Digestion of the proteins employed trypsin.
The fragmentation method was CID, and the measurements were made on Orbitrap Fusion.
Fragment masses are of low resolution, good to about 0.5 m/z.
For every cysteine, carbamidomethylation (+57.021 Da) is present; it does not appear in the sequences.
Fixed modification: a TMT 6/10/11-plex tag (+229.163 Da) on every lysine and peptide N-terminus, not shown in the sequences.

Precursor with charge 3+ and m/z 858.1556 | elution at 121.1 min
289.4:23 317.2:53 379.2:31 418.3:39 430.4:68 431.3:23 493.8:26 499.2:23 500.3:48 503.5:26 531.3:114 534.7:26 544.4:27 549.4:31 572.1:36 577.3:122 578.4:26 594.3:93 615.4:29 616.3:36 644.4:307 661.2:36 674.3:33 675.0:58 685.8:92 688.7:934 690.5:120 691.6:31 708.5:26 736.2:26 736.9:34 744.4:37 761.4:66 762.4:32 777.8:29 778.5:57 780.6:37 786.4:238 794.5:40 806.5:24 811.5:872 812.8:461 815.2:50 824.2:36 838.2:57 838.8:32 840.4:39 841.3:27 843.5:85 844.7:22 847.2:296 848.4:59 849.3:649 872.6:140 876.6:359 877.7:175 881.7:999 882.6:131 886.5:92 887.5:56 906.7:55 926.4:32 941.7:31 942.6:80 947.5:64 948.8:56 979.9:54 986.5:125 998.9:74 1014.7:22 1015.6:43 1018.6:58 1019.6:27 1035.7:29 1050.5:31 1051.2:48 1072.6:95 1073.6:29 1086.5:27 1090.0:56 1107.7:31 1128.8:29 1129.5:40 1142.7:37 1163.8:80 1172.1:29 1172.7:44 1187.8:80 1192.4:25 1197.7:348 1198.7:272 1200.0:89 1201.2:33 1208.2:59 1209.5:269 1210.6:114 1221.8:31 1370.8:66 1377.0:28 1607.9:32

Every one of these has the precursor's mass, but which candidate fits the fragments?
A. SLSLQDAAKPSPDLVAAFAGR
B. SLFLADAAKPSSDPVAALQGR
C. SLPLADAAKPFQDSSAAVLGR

Pick B, SLFLADAAKPSSDPVAALQGR. Matched b and y fragment ions: 9 for A, 28 for B and 7 for C.

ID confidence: very high, 99%
Fragment assignments:
317.2  b1
430.4  b2
431.3  b2 13C
544.4  y5
549.4  a3
577.3  b3
578.4  b3 13C
615.4  y6
688.7  b9++
690.5  b4
691.6  b4 13C
780.6  b11++
794.5  y8-NH3
811.5  y8
824.2  b12++
849.3  y15++
872.6  b13-H2O++
876.6  b6
877.7  b6 13C
881.7  b13++
906.7  y16++
947.5  b7
1018.6  b8
1019.6  b8 13C
1128.8  y20++
1197.7  y12
1198.7  y12 13C
1607.9  y14-H2O